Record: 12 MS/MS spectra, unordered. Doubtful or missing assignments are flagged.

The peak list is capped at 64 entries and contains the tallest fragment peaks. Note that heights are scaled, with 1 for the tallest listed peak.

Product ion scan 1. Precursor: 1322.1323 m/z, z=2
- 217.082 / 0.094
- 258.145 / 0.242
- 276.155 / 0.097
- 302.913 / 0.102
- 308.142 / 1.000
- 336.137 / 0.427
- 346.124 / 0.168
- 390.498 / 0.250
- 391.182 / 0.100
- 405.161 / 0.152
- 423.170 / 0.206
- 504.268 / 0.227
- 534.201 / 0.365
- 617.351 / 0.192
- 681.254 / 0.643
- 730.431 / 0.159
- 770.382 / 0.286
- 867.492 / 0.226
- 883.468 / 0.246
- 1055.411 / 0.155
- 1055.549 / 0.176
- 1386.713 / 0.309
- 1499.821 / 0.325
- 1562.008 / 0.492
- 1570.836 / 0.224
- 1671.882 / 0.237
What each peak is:
y2+: 276.155
y3+: 391.182
y4+: 504.268
y5+: 617.351
y6+: 730.431
y7+: 867.492
y11+: 1386.713
y12+: 1499.821
y13+: 1570.836
y14+: 1671.882
b2+: 336.137
b3+: 423.170
b5+: 681.254
y2-H2O+: 258.145
b3-H2O+: 405.161
b4-H2O+: 534.201
b8-H2O+: 1055.411
a2+: 308.142
SE internal: 217.082
SEE internal: 346.124
Hits:
  (+57.02)-MFSEEYQTALLENYHLILDEK - 75%
Observed mass: 2642.250 Da

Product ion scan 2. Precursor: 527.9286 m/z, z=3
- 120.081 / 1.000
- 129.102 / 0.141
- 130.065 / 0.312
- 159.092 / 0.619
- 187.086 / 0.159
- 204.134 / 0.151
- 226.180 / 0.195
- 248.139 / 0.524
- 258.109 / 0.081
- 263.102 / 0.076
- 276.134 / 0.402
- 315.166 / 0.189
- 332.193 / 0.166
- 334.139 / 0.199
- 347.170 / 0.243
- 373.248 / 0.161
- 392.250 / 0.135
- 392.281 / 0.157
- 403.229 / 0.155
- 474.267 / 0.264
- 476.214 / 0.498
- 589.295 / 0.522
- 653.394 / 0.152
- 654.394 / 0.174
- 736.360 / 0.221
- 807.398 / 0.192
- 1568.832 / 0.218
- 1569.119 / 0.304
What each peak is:
y2+: 204.134
y3+: 332.193
y4+: 403.229
y5+: 474.267
y7+: 736.360
y8+: 807.398
b2+: 276.134
b3+: 347.170
b4+: 476.214
b5+: 589.295
y1-H2O+: 129.102
y3-NH3+: 315.166
a2+: 248.139
DAA internal: 258.109
FD internal: 263.102
AFD internal: 334.139
immonium F: 120.081
immonium W: 159.092
Hits:
  (+57.02)-AFAELWAFDAAQGK - 75%
Observed mass: 1580.764 Da

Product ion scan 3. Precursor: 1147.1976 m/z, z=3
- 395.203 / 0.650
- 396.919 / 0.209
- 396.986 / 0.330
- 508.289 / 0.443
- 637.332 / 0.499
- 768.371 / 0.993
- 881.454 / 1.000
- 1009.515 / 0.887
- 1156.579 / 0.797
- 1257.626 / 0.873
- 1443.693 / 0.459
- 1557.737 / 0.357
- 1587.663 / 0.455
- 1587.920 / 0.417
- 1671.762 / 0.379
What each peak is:
y3+: 395.203
y4+: 508.289
y5+: 637.332
y6+: 768.371
y7+: 881.454
y8+: 1009.515
y9+: 1156.579
y10+: 1257.626
y12+: 1443.693
y13+: 1557.737
Hits:
  TDYDNYVM(+15.99)FHHVNVKNGETFQLMELYGR selected as M+3 - 80%
Observed mass: 3438.571 Da (M+3 peak)

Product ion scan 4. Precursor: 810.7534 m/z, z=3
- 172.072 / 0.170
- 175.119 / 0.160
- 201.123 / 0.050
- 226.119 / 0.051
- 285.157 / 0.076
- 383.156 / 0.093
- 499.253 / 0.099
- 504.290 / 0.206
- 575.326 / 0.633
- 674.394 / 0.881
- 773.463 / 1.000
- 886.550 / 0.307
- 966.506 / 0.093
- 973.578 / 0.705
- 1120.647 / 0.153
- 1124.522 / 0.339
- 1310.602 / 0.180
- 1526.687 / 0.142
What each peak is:
y1+: 175.119
y4+: 504.290
y5+: 575.326
y6+: 674.394
y7+: 773.463
y8+: 886.550
y9+: 973.578
y10+: 1120.647
y17++: 966.506
b2+: 172.072
b3+: 285.157
b5+: 499.253
b11+: 1124.522
b12+: 1310.602
b4-NH3+: 383.156
b14-H2O+: 1526.687
SI internal: 201.123
Hits:
  GNLDVDKLN(-17.03)GDWFSIVVASNKR - 70%
Observed mass: 2429.238 Da

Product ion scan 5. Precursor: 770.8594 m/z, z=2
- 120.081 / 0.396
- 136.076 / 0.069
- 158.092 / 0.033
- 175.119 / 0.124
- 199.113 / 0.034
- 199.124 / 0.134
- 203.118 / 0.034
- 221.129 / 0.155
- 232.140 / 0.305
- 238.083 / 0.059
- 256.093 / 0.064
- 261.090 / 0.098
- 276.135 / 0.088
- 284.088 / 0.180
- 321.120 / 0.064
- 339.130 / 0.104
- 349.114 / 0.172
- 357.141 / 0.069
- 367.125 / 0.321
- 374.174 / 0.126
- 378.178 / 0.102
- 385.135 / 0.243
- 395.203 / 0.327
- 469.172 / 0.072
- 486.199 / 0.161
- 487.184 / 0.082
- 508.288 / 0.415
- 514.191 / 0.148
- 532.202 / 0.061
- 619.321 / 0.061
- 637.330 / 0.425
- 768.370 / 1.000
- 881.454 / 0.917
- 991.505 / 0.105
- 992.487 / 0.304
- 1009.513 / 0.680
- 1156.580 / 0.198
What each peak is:
y1+: 175.119
y2+: 232.140
y3+: 395.203
y4+: 508.288
y5+: 637.330
y6+: 768.370
y7+: 881.454
y8+: 1009.513
y9+: 1156.580
b3+: 284.088
b4+: 385.135
b5+: 532.202
y1-NH3+: 158.092
y3-NH3+: 378.178
y5-H2O+: 619.321
y8-H2O+: 991.505
y8-NH3+: 992.487
b4-H2O+: 367.125
b5-H2O+: 514.191
a3+: 256.093
a4+: 357.141
ME internal: 261.090
FQ internal: 276.135
LME internal: 374.174
immonium F: 120.081
immonium Y: 136.076
Hits:
  D(-18.01)GETFQLMELYGR - 65%
  DGE(-18.01)TFQLMELYGR - 20%
Same sequence; the site is what is uncertain.
Observed mass: 1539.704 Da

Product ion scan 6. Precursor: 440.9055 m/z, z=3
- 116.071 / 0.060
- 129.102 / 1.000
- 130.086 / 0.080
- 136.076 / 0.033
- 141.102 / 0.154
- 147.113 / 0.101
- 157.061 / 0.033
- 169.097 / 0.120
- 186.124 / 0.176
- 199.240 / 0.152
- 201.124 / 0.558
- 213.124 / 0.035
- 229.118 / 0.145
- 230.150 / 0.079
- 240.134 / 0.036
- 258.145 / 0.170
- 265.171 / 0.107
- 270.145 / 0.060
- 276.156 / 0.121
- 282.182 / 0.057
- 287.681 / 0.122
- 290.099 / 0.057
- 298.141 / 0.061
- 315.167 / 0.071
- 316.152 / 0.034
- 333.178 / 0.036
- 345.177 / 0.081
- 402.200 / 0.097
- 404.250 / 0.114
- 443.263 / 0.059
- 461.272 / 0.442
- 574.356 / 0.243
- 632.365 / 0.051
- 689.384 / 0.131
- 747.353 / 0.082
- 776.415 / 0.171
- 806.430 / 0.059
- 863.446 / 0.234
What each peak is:
y1+: 147.113
y2+: 333.178
y3+: 461.272
y4+: 574.356
y4++: 287.681
y5+: 689.384
y6+: 776.415
y7+: 863.446
b2+: 230.150
b3+: 345.177
b7+: 747.353
y1-H2O+: 129.102
y1-NH3+: 130.086
y2-H2O+: 315.167
y2-NH3+: 316.152
y3-H2O+: 443.263
b2-NH3+: 213.124
SSD internal: 290.099
Hits:
  TKDLSSDIKE(+57.02)K - 50%
  TKDLSSDIK(+57.02)EK - 25%
Same sequence; the site is what is uncertain.
Observed mass: 1319.695 Da

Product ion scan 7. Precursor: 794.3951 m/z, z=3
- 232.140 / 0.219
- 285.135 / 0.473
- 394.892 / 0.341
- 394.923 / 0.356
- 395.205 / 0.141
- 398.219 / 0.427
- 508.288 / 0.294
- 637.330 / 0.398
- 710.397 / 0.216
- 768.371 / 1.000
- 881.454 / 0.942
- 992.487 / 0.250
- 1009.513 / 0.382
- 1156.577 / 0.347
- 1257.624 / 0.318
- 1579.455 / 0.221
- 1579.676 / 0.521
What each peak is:
y2+: 232.140
y3+: 395.205
y4+: 508.288
y5+: 637.330
y6+: 768.371
y7+: 881.454
y8+: 1009.513
y9+: 1156.577
y10+: 1257.624
y17++: 992.487
b2+: 285.135
b3+: 398.219
b6+: 710.397
Hits:
  FHLVNVNNGETFQLMELYGR - 99%
Intensity explained: 79%
Observed mass: 2380.163 Da
Termini: one end was not made by the enzyme

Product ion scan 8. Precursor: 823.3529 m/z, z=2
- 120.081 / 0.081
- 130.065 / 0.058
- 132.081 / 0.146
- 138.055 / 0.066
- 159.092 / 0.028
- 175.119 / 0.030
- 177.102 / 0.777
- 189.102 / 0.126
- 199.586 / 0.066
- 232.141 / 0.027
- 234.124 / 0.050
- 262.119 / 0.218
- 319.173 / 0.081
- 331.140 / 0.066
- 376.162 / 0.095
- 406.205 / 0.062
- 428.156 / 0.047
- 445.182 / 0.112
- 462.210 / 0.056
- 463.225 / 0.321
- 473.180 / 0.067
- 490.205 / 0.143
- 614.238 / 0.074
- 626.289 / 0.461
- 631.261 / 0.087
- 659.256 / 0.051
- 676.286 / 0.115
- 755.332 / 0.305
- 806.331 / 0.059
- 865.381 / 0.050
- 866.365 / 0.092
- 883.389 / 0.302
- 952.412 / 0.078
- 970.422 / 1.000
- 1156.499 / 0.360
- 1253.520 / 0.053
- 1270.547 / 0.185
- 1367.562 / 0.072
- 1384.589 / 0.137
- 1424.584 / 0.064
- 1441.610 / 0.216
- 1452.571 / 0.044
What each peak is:
y1+: 175.119
y2+: 232.141
y3+: 319.173
y4+: 406.205
y5+: 463.225
y6+: 626.289
y7+: 755.332
y8+: 883.389
y9+: 970.422
y10+: 1156.499
y11+: 1270.547
y12+: 1384.589
y13+: 1441.610
b2+: 262.119
b3+: 376.162
b4+: 490.205
b5+: 676.286
y8-H2O+: 865.381
y8-NH3+: 866.365
y9-H2O+: 952.412
y11-NH3+: 1253.520
y12-NH3+: 1367.562
y13-NH3+: 1424.584
b4-NH3+: 473.180
b5-NH3+: 659.256
a1+: 177.102
a2+: 234.124
a4+: 462.210
immonium F: 120.081
immonium W: 159.092
Hits:
  (+57.02)-FGNNWSQEYGSSGR - 75%
Observed mass: 1644.691 Da

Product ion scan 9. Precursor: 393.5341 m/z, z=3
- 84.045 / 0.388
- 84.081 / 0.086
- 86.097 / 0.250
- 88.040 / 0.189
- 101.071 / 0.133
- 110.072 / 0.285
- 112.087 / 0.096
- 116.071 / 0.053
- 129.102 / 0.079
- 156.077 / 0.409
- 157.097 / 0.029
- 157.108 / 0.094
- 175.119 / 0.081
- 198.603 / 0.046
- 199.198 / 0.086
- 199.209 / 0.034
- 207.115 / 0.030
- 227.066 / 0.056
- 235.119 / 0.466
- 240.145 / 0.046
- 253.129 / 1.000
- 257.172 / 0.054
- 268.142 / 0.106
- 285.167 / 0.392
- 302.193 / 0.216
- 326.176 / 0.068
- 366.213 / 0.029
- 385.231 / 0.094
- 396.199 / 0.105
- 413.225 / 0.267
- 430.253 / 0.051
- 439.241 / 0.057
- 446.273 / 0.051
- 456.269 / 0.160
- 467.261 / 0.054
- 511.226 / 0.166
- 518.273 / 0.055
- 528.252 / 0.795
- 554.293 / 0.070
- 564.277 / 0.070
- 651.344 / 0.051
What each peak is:
y1+: 156.077
y2+: 253.129
y3+: 366.213
y4+: 467.261
y5+: 554.293
y6+: 651.344
y6++: 326.176
b2+: 285.167
b3+: 413.225
b3++: 207.115
b4+: 528.252
y2-H2O+: 235.119
b2-NH3+: 268.142
b3-NH3+: 396.199
b3-NH3++: 198.603
b4-NH3+: 511.226
a2+: 257.172
a3+: 385.231
immonium Q-NH3: 84.045
immonium L/I: 86.097
immonium D: 88.040
immonium Q: 101.071
immonium H: 110.072
immonium R-NH3: 112.087
Hits:
  RQQDPSTLPH - 99%
Intensity explained: 81%
Observed mass: 1177.580 Da
Termini: one end was not made by the enzyme

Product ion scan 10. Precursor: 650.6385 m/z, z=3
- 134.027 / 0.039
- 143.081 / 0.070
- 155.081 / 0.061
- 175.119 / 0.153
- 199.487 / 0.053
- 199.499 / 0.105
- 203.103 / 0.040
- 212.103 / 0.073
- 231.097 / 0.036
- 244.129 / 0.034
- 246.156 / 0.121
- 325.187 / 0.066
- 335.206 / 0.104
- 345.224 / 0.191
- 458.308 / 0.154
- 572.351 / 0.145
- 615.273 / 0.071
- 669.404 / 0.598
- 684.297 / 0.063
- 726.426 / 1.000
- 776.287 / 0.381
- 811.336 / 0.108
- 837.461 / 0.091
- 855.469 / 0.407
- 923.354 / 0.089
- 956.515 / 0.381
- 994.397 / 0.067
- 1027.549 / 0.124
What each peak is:
y1+: 175.119
y2+: 246.156
y3+: 345.224
y4+: 458.308
y5+: 572.351
y6+: 669.404
y6++: 335.206
y7+: 726.426
y8+: 855.469
y9+: 956.515
y10+: 1027.549
b2+: 143.081
b7+: 776.287
b8+: 923.354
b9+: 994.397
y8-H2O+: 837.461
GP internal: 155.081
TE-CO internal: 203.103
PN internal: 212.103
TE internal: 231.097
DK internal: 244.129
PNL internal: 325.187
Hits:
  AADKDN(+0.98)C(+57.02)FATEGPNLVAR - 90%
Intensity explained: 91%
Observed mass: 1948.894 Da

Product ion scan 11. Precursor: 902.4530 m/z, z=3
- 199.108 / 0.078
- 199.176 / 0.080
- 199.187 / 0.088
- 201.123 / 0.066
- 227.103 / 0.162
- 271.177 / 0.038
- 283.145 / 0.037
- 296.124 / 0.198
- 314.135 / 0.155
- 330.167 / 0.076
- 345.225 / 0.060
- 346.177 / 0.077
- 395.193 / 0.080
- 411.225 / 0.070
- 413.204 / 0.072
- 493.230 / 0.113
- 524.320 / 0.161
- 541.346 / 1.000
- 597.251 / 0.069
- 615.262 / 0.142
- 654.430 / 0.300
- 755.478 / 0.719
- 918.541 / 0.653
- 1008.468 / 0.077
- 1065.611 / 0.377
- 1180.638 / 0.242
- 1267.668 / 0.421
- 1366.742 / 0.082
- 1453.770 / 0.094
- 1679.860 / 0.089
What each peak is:
y3+: 345.225
y5+: 541.346
y5++: 271.177
y6+: 654.430
y7+: 755.478
y8+: 918.541
y9+: 1065.611
y10+: 1180.638
y11+: 1267.668
y12+: 1366.742
y13+: 1453.770
y15+: 1679.860
b4+: 493.230
y5-NH3+: 524.320
b3-H2O+: 346.177
b9-H2O+: 1008.468
TP internal: 199.108
SL internal: 201.123
PE internal: 227.103
PES-H2O internal: 296.124
PES internal: 314.135
SLE internal: 330.167
PESV internal: 413.204
PESVSD internal: 615.262
Hits:
  YSLEVTMTTPESVSDFYTLPVGIR - 99%
Intensity explained: 93%
Observed mass: 2704.337 Da
Termini: one end was not made by the enzyme

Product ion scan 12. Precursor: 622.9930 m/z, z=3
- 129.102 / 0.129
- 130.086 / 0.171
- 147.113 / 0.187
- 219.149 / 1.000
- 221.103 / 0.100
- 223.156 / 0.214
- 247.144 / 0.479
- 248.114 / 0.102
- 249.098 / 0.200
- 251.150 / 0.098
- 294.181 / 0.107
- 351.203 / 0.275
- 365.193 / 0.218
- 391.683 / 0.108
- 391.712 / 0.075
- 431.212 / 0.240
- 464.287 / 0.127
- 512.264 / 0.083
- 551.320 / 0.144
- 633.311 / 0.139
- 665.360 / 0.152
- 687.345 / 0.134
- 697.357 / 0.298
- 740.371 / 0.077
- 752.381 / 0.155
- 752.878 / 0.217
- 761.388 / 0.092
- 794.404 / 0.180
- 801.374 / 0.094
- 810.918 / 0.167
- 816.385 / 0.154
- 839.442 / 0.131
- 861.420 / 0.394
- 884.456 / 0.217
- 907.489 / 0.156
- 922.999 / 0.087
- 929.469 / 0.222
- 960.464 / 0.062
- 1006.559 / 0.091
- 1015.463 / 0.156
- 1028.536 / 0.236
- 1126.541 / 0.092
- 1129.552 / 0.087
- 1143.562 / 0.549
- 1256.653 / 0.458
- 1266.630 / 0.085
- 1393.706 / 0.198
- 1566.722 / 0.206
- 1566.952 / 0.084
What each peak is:
y1+: 147.113
y2+: 294.181
y3+: 351.203
y4+: 464.287
y5+: 551.320
y6+: 665.360
y7+: 794.404
y8+: 907.489
y9+: 1006.559
y10+: 1143.562
y11+: 1256.653
y12+: 1393.706
y12++: 697.357
y13++: 761.388
y14++: 810.918
y15++: 884.456
b2+: 247.144
b7+: 861.420
b7++: 431.212
y1-H2O+: 129.102
y1-NH3+: 130.086
y10-NH3+: 1126.541
y13-H2O++: 752.381
y13-NH3++: 752.878
a2+: 219.149
HI-CO internal: 223.156
HI internal: 251.150
VQH internal: 365.193
FVQH internal: 512.264
Hits:
  VFVQHIDVLENSLGFK with a sodium ion in place of a proton (+21.982 Da); the site is not settled - 90%
Observed mass: 1865.957 Da

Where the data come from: Organism(s): Rattus norvegicus. The study defines the protein composition of scent marks deposited by female rats and compares it with voided urine and clitoral gland extracts to identify the tissue origin of scent proteins. Samples come from Brown Norway and Wistar Han laboratory females and from wild-caught females, and were analysed by label-free quantitative proteomics. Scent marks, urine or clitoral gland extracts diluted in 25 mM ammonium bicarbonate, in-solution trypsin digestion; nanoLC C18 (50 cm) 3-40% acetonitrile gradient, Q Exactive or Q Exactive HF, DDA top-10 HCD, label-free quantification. Proteins were cut into peptides with trypsin.